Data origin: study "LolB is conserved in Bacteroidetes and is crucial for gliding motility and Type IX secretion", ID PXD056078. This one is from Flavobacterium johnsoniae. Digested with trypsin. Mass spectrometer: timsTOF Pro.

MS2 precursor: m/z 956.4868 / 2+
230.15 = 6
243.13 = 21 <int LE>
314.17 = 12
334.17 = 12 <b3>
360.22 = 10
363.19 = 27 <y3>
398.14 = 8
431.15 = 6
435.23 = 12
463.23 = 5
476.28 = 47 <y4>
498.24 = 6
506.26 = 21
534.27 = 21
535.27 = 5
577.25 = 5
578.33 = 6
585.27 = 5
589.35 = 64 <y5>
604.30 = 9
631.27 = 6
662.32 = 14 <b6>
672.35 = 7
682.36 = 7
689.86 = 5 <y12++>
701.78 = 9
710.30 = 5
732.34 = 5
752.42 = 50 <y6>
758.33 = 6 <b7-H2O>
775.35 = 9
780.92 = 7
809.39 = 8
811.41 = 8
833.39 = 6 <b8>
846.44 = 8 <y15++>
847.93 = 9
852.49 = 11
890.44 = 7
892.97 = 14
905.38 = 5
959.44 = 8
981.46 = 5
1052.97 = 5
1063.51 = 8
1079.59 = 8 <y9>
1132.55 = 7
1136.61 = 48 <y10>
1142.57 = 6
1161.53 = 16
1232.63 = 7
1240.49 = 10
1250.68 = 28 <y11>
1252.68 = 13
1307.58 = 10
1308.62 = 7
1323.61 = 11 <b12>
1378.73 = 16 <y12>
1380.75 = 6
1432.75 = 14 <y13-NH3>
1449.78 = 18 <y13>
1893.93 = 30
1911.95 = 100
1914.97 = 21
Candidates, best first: {"GYLEAQNGDIVYIIDTK": 0.99}
Monoisotopic mass: 1910.9626 Da
Precursor error: -1.8 ppm
Cleavages seen: 11 of 16
Organism: Flavobacterium johnsoniae
Residues whose order the peaks leave open: G1-Y2, D9-V11, D15-K17